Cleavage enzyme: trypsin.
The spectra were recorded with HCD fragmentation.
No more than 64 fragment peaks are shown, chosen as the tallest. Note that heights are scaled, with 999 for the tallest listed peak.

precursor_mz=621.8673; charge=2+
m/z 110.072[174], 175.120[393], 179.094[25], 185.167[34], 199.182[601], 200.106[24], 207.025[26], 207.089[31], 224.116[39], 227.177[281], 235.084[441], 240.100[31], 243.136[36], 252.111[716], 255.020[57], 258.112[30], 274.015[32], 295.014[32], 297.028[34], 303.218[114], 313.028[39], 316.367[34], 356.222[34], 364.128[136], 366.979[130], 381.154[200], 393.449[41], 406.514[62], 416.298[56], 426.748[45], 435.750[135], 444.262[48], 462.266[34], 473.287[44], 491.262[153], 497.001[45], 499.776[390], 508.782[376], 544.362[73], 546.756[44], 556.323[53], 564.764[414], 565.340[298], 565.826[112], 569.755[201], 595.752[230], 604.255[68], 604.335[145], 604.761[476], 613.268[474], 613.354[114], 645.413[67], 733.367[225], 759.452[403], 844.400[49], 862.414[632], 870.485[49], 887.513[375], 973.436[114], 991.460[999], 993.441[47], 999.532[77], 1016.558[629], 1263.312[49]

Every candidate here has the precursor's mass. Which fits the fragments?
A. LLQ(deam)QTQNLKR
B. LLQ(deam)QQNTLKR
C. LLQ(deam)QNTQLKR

Selected: C, LLQ(deam)QNTQLKR.

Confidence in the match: firm, 99%
Assigned peaks:
y1 +R: 175.120
y2 +K: 303.218
y3 +L: 416.298
y4 +Q: 544.362
y5 +T: 645.413
y6 +N: 759.452
y7 +Q: 887.513
y7++: 444.262
y8 +Q(deam): 1016.558
y8++: 508.782
b2 +LL: 227.177
b3 +Q(deam): 356.222
y7-NH3: 870.485
y7-NH3++: 435.750
y8-NH3: 999.532
y8-H2O++: 499.776
y9-H2O++: 556.323
a2: 199.182
p-NH3++: 613.354